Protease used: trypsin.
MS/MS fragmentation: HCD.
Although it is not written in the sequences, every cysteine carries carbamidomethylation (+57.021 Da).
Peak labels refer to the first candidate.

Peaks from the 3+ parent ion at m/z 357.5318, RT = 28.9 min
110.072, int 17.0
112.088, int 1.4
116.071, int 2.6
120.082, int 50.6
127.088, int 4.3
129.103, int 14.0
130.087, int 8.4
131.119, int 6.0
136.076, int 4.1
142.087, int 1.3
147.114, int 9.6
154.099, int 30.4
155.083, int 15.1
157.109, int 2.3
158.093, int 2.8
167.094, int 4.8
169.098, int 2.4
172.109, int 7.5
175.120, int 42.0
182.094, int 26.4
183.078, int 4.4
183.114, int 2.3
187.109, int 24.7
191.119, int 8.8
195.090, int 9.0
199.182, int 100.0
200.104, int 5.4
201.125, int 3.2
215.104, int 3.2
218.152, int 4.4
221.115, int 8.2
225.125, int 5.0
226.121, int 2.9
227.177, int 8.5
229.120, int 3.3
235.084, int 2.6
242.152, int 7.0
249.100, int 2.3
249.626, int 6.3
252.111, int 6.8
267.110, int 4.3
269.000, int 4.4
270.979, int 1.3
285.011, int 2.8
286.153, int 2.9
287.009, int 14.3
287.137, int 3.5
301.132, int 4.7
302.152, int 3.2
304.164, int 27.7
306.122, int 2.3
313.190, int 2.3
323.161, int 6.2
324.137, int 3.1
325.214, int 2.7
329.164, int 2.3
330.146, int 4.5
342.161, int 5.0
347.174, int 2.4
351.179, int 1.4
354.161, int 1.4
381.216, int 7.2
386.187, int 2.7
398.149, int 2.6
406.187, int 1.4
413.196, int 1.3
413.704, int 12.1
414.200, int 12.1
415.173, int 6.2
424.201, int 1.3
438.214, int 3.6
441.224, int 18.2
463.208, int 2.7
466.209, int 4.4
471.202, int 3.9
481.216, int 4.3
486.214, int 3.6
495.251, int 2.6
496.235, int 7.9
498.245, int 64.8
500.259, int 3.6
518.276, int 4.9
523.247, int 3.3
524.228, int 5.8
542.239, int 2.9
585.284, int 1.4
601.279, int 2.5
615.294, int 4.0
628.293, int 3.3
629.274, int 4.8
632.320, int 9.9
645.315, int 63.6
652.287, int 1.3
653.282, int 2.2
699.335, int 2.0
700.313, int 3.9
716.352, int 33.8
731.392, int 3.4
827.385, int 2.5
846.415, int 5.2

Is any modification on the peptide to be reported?
No, none to report.

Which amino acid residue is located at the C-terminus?
It is arginine (R).

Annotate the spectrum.
110.072 -> imm(H), 112.088 -> imm(R-NH3), 120.082 -> imm(F), 157.109 -> y1-H2O+, 158.093 -> y1-NH3+, 167.094 -> int(GH-CO), 172.109 -> int(QA-CO), 175.120 -> y1+, 195.090 -> int(GH), 199.182 -> a2+, 200.104 -> int(QA), 221.115 -> y3++, 227.177 -> b2+, 242.152 -> int(IQ), 249.100 -> int(HE-H2O), 249.626 -> y4++, 267.110 -> int(HE), 286.153 -> y2-H2O+, 287.137 -> y2-NH3+, 304.164 -> y2+, 313.190 -> int(IQA), 323.161 -> y5++, 342.161 -> int(FGH), 347.174 -> int(QAF), 413.196 -> int(AFGH), 413.704 -> y7-H2O++, 414.200 -> y7-NH3++, 424.201 -> y3-NH3+, 441.224 -> y3+, 471.202 -> int(FGHE), 481.216 -> y4-NH3+, 498.245 -> y4+, 628.293 -> y5-NH3+, 645.315 -> y5+, 716.352 -> y6+, 827.385 -> y7-NH3+

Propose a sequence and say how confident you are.
LIQAFGHER
Confidence: 99%

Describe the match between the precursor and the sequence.
theoretical_mz=357.5296; error=+6.2 ppm.

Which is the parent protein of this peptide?
Centrosome-associated protein ALMS1 (ALMS1, Q8TCU4), residues 3790 to 3798.

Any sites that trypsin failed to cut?
Zero.